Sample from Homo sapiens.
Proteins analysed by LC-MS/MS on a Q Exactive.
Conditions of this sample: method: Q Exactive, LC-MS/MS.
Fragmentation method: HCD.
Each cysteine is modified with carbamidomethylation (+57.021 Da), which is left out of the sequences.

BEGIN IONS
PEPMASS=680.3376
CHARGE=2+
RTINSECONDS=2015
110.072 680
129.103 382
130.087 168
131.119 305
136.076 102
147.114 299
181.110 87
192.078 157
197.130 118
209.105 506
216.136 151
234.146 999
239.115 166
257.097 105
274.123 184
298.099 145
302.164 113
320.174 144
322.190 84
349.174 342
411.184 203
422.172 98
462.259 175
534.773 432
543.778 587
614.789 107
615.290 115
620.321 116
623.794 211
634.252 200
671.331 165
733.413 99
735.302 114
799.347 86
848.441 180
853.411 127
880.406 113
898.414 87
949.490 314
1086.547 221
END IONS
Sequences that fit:
  LCHTDATVIDSK	0.99
PTMs: only the fixed ones | Calculated monoisotopic mass: 1358.6500 Da | Protein: All-trans-retinol dehydrogenase [NAD(+)] ADH4 (ADH4, P08319) | Residues: 46-57 | Organism: Homo sapiens | Precursor neutral mass: 1358.661 Da
Identified fragments:
imm H: 110.072
y1-H2O: 129.103
y1-NH3: 130.087
y1: 147.114
y2-H2O: 216.136
y2: 234.146
int(HT): 239.115
b2: 274.123
int(CH): 298.099
y3: 349.174
b3: 411.184
y4: 462.259
y10-H2O(2+): 534.773
y10(2+): 543.778
y11-H2O(2+): 614.789
y11-H2O(2+) 13C: 615.290
y11(2+): 623.794
prec-H2O(2+): 671.331
y7: 733.413
b7: 799.347
y8: 848.441
b8-H2O: 880.406
b8: 898.414
y9: 949.490
y10: 1086.547